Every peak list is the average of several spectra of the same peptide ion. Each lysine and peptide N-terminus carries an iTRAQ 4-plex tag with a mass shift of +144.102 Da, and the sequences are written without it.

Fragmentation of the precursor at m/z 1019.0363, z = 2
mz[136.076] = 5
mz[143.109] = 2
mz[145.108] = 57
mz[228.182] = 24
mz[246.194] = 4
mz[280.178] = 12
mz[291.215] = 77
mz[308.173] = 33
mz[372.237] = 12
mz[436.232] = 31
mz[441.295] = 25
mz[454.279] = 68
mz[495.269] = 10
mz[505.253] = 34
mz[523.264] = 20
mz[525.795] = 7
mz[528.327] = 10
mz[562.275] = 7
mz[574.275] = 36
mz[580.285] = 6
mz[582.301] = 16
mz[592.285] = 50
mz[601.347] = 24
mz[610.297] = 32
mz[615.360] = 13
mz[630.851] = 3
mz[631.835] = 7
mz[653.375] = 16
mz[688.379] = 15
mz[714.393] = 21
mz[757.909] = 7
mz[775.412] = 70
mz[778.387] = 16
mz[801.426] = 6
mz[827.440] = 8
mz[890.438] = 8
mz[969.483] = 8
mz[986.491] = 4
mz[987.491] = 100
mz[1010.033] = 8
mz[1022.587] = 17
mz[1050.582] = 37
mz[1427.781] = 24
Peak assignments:
136.08: immonium Y
145.11: cleaved tag
280.18: a1
291.22: y1
308.17: b1
436.23: b2
441.30: int. PAK
454.28: y2
495.27: a3
505.25: b3-H2O
523.26: b3
525.80: b7^2
528.33: int. SPAK
582.30: a4
592.29: b4-H2O
601.35: y3
610.30: b4
631.84: b9^2
653.38: int. PAKPD
688.38: y4
714.39: y10^2
757.91: y11^2
775.41: y5
778.39: b6
801.43: y12^2
890.44: y6
969.48: y7-H2O
987.49: y7
1010.03: precursor-H2O^2
1022.59: a7
1050.58: b7
1427.78: y10
Ranking:
* YQSSPAKPDSSFYK | 99%
PTMs: only the fixed ones; Matched intensity: 88%

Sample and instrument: Biological source: Plasmodium falciparum. Note that fragmentation was by HCD.